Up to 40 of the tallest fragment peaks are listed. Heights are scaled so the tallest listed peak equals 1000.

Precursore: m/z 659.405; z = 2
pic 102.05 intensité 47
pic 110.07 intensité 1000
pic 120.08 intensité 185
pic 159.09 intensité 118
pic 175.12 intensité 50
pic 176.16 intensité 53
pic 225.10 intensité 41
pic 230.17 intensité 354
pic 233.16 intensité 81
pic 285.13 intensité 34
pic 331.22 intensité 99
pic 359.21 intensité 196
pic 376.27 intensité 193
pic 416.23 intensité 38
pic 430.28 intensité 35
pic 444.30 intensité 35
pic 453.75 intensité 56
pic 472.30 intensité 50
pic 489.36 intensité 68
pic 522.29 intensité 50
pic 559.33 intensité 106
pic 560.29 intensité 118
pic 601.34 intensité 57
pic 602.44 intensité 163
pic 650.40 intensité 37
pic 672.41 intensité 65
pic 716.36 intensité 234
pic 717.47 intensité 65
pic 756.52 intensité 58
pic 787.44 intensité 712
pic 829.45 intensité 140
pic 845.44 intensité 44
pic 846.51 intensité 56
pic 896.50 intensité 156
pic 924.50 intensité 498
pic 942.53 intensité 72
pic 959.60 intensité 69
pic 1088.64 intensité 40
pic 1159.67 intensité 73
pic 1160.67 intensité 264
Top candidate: (tmt)-ELEDLLK(tmt), 85% / (tmt)-EIEDLLK(tmt), 15%
Intensity explained: 33%; Bond coverage: 6 of 6; Neutral mass: 1316.795 Da
Peak labels, assuming the first: 376.27 = y1 | 489.36 = y2 | 602.44 = y3 | 717.47 = y4 | 846.51 = y5 | 959.60 = y6 | 359.21 = b1 | 472.30 = b2 | 601.34 = b3 | 716.36 = b4 | 829.45 = b5 | 942.53 = b6 | 331.22 = a1 | 444.30 = a2 | 650.40 = prec-H2O(2+) | 102.05 = imm E | 230.17 = whole tag

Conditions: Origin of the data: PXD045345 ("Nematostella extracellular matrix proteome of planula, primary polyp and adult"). This sample is of Nematostella vectensis origin. Sample conditions: material: decellularized mesoglea (extracellular matrix). Protein digestion was performed with trypsin. Which instrument? Q Exactive.